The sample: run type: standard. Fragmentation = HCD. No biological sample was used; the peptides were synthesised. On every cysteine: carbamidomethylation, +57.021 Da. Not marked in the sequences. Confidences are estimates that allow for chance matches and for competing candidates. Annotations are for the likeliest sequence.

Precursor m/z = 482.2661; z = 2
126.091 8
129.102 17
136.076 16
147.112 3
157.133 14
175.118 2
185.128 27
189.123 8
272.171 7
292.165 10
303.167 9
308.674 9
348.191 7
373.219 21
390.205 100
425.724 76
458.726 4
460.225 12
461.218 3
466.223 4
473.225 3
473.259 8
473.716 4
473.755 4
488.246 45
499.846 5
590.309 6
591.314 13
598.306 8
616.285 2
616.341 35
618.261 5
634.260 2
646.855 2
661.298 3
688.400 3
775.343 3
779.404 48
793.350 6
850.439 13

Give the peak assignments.
imm Y	136.076
a2+	157.133
y1+	175.118
b2+	185.128
y2+	272.171
int YK	292.165
y5++	308.674
b3+	348.191
y3+	373.219
y6++	390.205
y7++	425.724
precursor-H2O++	473.259
precursor-NH3++	473.755
y4+	488.246
b5+	591.314
y5+	616.341
y6+	779.404
y7+	850.439

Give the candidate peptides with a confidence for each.
- IAYKDTPR [99%]

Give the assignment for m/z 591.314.
The identity of the m/z 591.314 peak is b5+: the first 5 residues (IAYKD), charge 1+.

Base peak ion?
The identity of the m/z 390.205 peak is y6++: the last 6 residues (YKDTPR), charge 2+.

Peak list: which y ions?
y1, y2, y3, y4, y5, y6 and y7.

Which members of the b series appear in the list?
b2, b3 and b5.